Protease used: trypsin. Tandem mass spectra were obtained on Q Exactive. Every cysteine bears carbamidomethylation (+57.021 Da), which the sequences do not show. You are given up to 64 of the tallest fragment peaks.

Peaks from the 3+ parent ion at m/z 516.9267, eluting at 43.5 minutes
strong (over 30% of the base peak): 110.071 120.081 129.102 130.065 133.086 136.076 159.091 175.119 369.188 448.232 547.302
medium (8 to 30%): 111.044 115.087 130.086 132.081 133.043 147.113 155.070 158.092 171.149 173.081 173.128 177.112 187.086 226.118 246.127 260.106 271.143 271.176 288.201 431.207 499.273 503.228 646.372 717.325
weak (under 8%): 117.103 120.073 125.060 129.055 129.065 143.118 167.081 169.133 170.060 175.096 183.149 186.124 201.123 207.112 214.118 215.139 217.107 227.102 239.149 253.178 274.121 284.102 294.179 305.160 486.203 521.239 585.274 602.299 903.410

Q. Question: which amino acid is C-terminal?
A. Arginine [R].

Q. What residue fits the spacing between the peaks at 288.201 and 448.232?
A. Delta = 160.031; match: cysteine (C) with carbamidomethylation (residue mass 160.031).

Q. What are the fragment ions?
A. y1 = 175.12, y2 = 288.20, y3 = 448.23, y4 = 547.30, y5 = 646.37, b4 = 503.23, b5 = 602.30, b6 = 717.33, b7 = 903.41, y1-NH3 = 158.09, y2-NH3 = 271.18, y3-NH3 = 431.21, b4-NH3 = 486.20, b5-NH3 = 585.27, imm(C(cam)) = 133.04, imm(W) = 159.09

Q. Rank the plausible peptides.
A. {"KMENVDWVVCLR": "99%"}

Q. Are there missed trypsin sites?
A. Uncut after K1; total 1.

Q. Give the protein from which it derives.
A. Gem-associated protein 4 (gemin4.L, A0A1L8HG39), residues 769 to 780.

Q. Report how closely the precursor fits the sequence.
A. Calc. m/z 516.9269, error -0.4 ppm.

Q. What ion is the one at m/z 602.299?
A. The peak at m/z 602.299 is assigned to b5, which represents the first 5 residues (KMENV), charge 1+.